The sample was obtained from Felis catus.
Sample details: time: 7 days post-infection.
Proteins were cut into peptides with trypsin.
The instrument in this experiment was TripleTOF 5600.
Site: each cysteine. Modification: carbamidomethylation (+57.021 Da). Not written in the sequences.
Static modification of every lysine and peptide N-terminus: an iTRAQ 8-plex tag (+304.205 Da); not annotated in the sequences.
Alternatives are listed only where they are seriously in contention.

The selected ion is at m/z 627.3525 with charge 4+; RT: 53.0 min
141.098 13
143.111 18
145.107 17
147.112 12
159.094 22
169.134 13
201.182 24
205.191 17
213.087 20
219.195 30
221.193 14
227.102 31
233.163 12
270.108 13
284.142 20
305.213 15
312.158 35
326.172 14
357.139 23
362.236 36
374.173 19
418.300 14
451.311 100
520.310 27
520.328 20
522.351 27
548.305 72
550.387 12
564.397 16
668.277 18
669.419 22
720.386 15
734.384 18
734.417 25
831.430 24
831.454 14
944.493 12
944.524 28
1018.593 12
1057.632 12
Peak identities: 451.311 [y1], 522.351 [y2], 669.419 [y3], 362.236 [b1], 548.305 [b2], 831.454 [b4], 944.524 [b5], 1057.632 [b6], 520.310 [a2], 270.108 [internal PDG], 326.172 [internal LPD], 357.139 [internal PDGS], 159.094 [W immonium]
Rank 1: GWPWLLPDGSPVDIFAK
Posterior probability: 0.99
Molecular formula: C107[13C]14H180N26[15N]2O29; Share of listed intensity explained: 45%; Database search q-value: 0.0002; Species: Felis catus; Order not shown by the fragments: P3-W4, P7-I14